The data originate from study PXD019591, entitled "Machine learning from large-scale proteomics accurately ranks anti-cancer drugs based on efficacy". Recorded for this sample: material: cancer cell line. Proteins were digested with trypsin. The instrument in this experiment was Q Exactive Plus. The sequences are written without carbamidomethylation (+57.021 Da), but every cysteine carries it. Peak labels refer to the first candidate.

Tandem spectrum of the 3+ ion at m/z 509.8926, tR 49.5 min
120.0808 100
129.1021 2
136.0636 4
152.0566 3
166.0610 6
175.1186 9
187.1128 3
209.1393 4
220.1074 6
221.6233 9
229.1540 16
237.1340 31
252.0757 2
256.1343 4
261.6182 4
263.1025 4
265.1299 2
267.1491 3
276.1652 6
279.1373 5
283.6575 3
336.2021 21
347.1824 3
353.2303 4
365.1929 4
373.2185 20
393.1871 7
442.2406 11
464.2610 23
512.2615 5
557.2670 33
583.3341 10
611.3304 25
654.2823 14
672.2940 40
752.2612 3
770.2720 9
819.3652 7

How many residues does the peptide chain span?
It has 12 residues.

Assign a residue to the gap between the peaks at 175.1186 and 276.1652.
It works out to 101.0466, which fits threonine (T) (residue mass 101.0477).

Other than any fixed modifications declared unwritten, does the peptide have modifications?
Yes, namely phosphorylation on S9.

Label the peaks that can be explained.
175.1186 is y1 +R, 276.1652 is y2 +T, 373.2185 is y3 +P, 187.1128 is y3++, 770.2720 is y6 +DDS(+79.97), 237.1340 is b2 +VH, 336.2021 is b3 +V, 464.2610 is b4 +Q, 611.3304 is b5 +F, 442.2406 is y4-H3PO4, 221.6233 is y4-H3PO4++, 557.2670 is y5-H3PO4, 279.1373 is y5-H3PO4++, 672.2940 is y6-H3PO4, 752.2612 is y6-H2O, 819.3652 is y7-H3PO4, 209.1393 is a2, 583.3341 is a5, 263.1025 is FD internal, 365.1929 is HVQ internal, 512.2615 is HVQF internal, 120.0808 is imm. F

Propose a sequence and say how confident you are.
1) VHVQFFDDS(+79.97)PTR, high

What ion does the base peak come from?
Identity of m/z 120.0808: imm. F - the immonium ion of phenylalanine.